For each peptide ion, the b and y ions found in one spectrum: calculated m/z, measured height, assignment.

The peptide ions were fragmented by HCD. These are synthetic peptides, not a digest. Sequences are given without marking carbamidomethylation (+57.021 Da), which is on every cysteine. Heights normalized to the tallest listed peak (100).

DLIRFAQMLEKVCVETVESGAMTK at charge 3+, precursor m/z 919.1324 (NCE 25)
147.113	29	y1
229.118	12	b2
248.160	16	y2
379.201	10	y3
450.238	8	y4
594.292	28	y6
716.409	15	b6
722.903	100	b12++
769.881	22	y14++
802.918	49	b13++
822.403	25	y8
844.468	10	b7
852.452	56	b14++
890.945	13	y16++
916.974	51	b15++
923.450	30	y9
967.497	17	b16++
975.508	24	b8
1017.032	25	b17++
1052.493	45	y10
1088.592	28	b9
1151.561	22	y11
1217.635	42	b10
1311.592	37	y12
1410.660	14	y13

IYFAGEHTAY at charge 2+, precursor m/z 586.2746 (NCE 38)
182.081	55	y1
253.118	8	y2
277.155	100	b2
424.223	8	b3
491.225	57	y4
677.289	39	y6
748.326	39	y7
895.394	52	y8
1058.458	17	y9

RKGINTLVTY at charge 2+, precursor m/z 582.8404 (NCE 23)
182.081	14	y1
283.129	92	y2
285.203	1	b2
335.703	2	b6++
382.197	9	y3
392.245	20	b7++
441.780	56	b8++
455.309	3	b4
492.303	67	b9++
495.281	1	y4
569.352	3	b5
670.399	6	b6
783.484	29	b7
882.552	100	b8
983.600	7	b9

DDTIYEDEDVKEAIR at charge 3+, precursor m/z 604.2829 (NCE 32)
175.119	10	y1
231.061	25	b2
288.203	2	y2
308.692	2	y5++
332.109	28	b3
358.227	5	y6++
359.240	9	y3
415.740	2	y7++
445.193	2	b4
480.261	8	y8++
488.283	14	y4
537.775	21	y9++
602.296	25	y10++
608.256	1	b5
616.378	20	y5
683.828	100	y11++
715.446	12	y6
740.370	14	y12++
790.894	5	y13++
830.473	11	y7
959.516	7	y8
1074.543	18	y9
1203.585	7	y10
1366.649	4	y11

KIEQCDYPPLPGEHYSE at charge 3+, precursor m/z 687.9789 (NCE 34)
148.060	14	y1
235.092	15	y2
242.186	5	b2
371.229	6	b3
387.676	10	b6++
398.156	4	y3
409.669	32	y7++
469.208	4	b7++
499.287	8	b4
514.738	2	y9++
517.734	7	b8++
535.215	16	y4
563.264	30	y10++
659.318	5	b5
664.257	3	y5
721.279	9	y6
774.345	66	b6
818.332	100	y7
931.416	4	y8
937.408	77	b7
1028.468	20	y9
1125.521	9	y10
1244.598	2	b10

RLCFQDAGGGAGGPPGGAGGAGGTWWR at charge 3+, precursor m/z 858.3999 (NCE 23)
175.119	4	y1
531.743	7	b10++
567.261	6	b11++
595.772	11	b12++
615.294	6	y13++
624.283	10	b13++
663.821	100	y14++
672.809	6	b14++
692.331	14	y15++
705.347	9	y5
705.350	9	b5
720.842	12	y16++
721.336	11	b15++
756.361	4	y17++
762.368	16	y6
784.871	5	y18++
813.382	4	y19++
813.876	6	b18++
820.377	9	b6
833.405	8	y7
841.893	5	y20++
842.386	9	b19++
890.427	8	y8
891.414	7	b7
947.448	14	y9
948.436	8	b8
1005.457	8	b9
1018.485	7	y10
1062.479	8	b10
1075.507	8	y11
1132.528	6	y12
1133.516	14	b11
1190.537	8	b12
1229.581	27	y13
1247.559	47	b13
1326.634	13	y14
1441.664	4	b15

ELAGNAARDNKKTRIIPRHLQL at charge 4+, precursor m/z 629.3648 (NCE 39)
132.102	8	y1
243.134	13	b2
260.160	4	y2
627.310	7	b7
653.729	8	y16+++
677.408	19	y17+++
687.938	5	y11++
714.738	14	b19+++
715.422	20	y18+++
734.429	59	y19+++
752.433	28	b20+++
758.108	100	y20+++
763.457	9	y6
795.803	4	y21+++
809.007	14	y13++
866.521	5	y14++
876.541	6	y7
989.625	8	y8

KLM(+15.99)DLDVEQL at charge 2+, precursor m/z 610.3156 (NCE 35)
132.102	24	y1
260.160	13	y2
366.683	3	b6++
389.222	9	b3
504.249	15	b4
617.333	20	b5
732.360	100	b6
831.428	62	b7
960.471	23	b8
1088.529	4	b9

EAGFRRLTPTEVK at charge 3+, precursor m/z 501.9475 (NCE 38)
147.113	42	y1
201.087	2	b2
246.181	25	y2
258.108	1	b3
287.166	1	y5++
359.193	5	b6++
375.224	1	y3
415.735	1	b7++
466.259	8	b8++
476.271	2	y4
514.785	1	b9++
561.278	1	b5
565.309	30	b10++
573.324	5	y5
623.867	1	y10++
629.831	100	b11++
652.378	1	y11++
674.372	1	y6
679.365	7	b12++
687.896	4	y12++
717.379	1	b6
1129.611	1	b10
1258.654	1	b11

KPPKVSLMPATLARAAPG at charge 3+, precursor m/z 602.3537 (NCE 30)
173.092	95	y2
226.155	23	b2
244.129	5	y3
323.208	6	b3
328.198	2	y7++
375.747	4	b7++
414.240	3	y9++
441.267	15	b8++
451.303	2	b4
462.767	58	y10++
471.267	11	y5
489.794	9	b9++
525.312	10	b10++
528.287	4	y11++
542.305	43	y6
575.836	4	b11++
637.403	3	b6
655.389	34	y7
756.436	64	y8
781.466	5	b15++
790.453	6	y16++
816.985	46	b16++
827.473	31	y9
838.979	12	y17++
881.528	57	b8
924.526	100	y10
1049.618	3	b10
1055.567	11	y11

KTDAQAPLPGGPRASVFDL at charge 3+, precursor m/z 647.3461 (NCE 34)
132.102	97	y1
230.150	5	b2
247.129	81	y2
272.640	4	b5++
308.158	12	b6++
345.177	11	b3
356.685	9	b7++
394.197	7	y3
544.273	16	b5
558.296	9	y11++
615.310	100	b6
645.352	5	b13++
712.362	5	b7
724.386	12	b15++
773.920	26	b16++
807.436	4	y7
825.446	47	b8
847.455	16	b17++
904.489	5	y8
904.968	41	b18++
906.468	5	y18++
961.510	3	y9
1018.532	9	y10
1115.584	25	y11

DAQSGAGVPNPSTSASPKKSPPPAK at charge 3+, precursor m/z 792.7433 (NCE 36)
147.113	8	y1
187.071	21	b2
315.130	17	b3
315.203	10	y3
402.162	10	b4
412.255	21	y4
459.183	5	b5
509.308	46	y5
530.221	5	b6
587.242	5	b7
596.340	8	y6
597.846	3	y12++
648.370	6	y13++
686.310	2	b8
691.886	4	y14++
724.435	4	y7
740.412	99	y15++
797.433	12	y16++
845.960	100	y17++
895.494	7	y18++
924.005	9	y19++
949.583	12	y9
959.523	4	y20++
988.034	4	y21++
1031.550	6	y22++
1036.615	6	y10
1095.579	2	y23++
1107.652	4	y11
1194.684	8	y12
1295.732	4	y13
1479.817	4	y15

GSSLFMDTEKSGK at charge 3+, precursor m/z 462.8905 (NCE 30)
145.061	23	b2
147.113	23	y1
204.134	7	y2
291.166	18	y3
325.179	10	y6++
382.693	9	y7++
419.261	17	y4
448.213	42	y8++
521.747	100	y9++
548.304	15	y5
578.289	17	y10++
621.805	11	y11++
649.352	32	y6
764.378	97	y7
895.419	53	y8
1042.487	23	y9

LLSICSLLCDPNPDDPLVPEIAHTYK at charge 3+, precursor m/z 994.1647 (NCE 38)
147.113	9	y1
227.175	40	b2
310.176	5	y2
314.207	34	b3
411.224	32	y3
427.292	4	b4
479.753	8	y8++
548.283	61	y4
587.322	8	b5
619.320	22	y5
674.354	7	b6
732.404	16	y6
787.438	5	b7
861.446	7	y7
958.499	100	y8
1057.568	9	y9
1170.652	2	y10
1267.704	22	y11
1594.811	4	y14